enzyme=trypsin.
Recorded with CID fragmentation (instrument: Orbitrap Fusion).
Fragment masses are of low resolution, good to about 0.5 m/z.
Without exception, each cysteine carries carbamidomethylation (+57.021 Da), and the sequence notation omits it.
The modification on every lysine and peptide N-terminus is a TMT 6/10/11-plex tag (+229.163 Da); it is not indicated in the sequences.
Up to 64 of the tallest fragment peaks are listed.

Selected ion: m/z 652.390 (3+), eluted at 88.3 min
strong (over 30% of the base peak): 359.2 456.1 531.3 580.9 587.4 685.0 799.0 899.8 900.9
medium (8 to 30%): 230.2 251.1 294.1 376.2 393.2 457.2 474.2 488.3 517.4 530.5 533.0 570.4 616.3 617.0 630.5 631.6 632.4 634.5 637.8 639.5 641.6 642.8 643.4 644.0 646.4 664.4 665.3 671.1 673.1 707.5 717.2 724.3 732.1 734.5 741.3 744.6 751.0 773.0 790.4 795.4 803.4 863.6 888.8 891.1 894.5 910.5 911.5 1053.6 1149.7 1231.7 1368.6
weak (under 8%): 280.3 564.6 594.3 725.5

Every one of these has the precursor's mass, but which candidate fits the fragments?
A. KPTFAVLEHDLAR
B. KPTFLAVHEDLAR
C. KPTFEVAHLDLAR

Answer: C, KPTFEVAHLDLAR. Matched ions (b and y): 11 for A, 12 for B and 17 for C.

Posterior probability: 0.99
Annotation:
294.1,y5++ or b1++
359.2,y3
393.2,b3++
474.2,y4
531.3,b5++
580.9,b6++
587.4,b1 or y5
594.3,b12+++
616.3,b7++
646.4,precursor-H2O+++
685.0,y12++ or b8++
724.3,y6
741.3,b9++
795.4,y7
799.0,b10++
891.1,b12++
894.5,y8
1231.7,b7